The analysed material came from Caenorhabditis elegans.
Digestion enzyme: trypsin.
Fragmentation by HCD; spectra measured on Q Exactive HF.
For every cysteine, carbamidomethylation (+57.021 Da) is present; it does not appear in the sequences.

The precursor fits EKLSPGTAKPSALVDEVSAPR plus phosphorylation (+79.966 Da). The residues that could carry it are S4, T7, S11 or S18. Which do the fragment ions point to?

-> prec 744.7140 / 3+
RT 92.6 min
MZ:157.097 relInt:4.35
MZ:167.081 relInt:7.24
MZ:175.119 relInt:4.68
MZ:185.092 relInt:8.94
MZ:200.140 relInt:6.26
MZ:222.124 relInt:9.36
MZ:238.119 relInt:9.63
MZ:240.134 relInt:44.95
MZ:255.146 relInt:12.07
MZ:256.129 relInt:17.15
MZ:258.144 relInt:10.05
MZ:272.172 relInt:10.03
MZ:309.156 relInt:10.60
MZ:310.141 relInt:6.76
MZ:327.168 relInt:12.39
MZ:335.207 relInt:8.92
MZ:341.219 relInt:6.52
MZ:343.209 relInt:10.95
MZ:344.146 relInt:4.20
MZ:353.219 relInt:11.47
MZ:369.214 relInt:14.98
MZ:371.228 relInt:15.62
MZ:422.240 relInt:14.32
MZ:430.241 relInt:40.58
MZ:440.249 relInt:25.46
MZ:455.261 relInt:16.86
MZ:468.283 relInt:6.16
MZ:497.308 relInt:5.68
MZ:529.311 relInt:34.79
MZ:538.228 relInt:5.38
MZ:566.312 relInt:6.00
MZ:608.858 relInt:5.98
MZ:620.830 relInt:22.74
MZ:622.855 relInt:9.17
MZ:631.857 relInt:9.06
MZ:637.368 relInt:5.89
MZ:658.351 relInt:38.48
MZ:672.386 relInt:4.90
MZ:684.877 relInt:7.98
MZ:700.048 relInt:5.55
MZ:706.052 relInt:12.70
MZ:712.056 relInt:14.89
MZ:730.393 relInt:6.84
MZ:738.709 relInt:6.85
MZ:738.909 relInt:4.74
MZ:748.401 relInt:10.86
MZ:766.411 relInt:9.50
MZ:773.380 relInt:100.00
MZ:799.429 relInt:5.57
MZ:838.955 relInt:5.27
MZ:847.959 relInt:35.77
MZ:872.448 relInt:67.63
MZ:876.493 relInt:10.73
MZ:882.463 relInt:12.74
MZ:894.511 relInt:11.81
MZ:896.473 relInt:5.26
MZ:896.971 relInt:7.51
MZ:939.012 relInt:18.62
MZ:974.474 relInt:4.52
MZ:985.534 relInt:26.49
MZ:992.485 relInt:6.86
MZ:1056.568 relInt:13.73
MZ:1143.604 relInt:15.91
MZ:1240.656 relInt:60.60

The residue carrying it is S4: EKLS[Phospho]PGTAKPSALVDEVSAPR. b4 at 538.228, y16 2+ at 799.429 and y17 2+ at 847.959 can be matched with the modification on S4, but not with it on T7. Supporting ion data: y12 2+ at 620.830, y17 2+ at 847.959 and y12 at 1240.656. Fit: S4, not S11. Supporting ion data: y7 at 773.380, y8 at 872.448 and y12 at 1240.656. Fit: S4, not S18.

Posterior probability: 0.99
Annotated peaks:
ion	m/z
internal PS-CO	157.097
internal PS-H2O	167.081
y1	175.119
internal PS	185.092
internal AK	200.140
internal PGT-H2O	238.119
b2-H2O	240.134
y2-NH3	255.146
internal PGT	256.129
b2	258.144
y2	272.172
internal PGTA	327.168
y3	343.209
internal VDE	344.146
b3-H2O	353.219
internal PSAL	369.214
b3	371.228
y4	430.241
b4-H3PO4	440.249
internal PGTAK	455.261
internal PSALV	468.283
y5	529.311
b4	538.228
y12 2+	620.830
b13-H3PO4 2+	631.857
y6	658.351
y13 2+	684.877
precursor-H3PO4 3+	712.056
precursor-H2O 3+	738.709
b15-H3PO4 2+	738.909
b8-H3PO4	766.411
y7	773.380
y16 2+	799.429
y17-H2O 2+	838.955
y17 2+	847.959
y8	872.448
y18-H3PO4 2+	882.463
b9-H3PO4	894.511
b18-H3PO4 2+	896.473
b18-H3PO4 2+ isotope	896.971
y19-H3PO4 2+	939.012
b9-H2O	974.474
y9	985.534
b9	992.485
y10	1056.568
y11	1143.604
y12	1240.656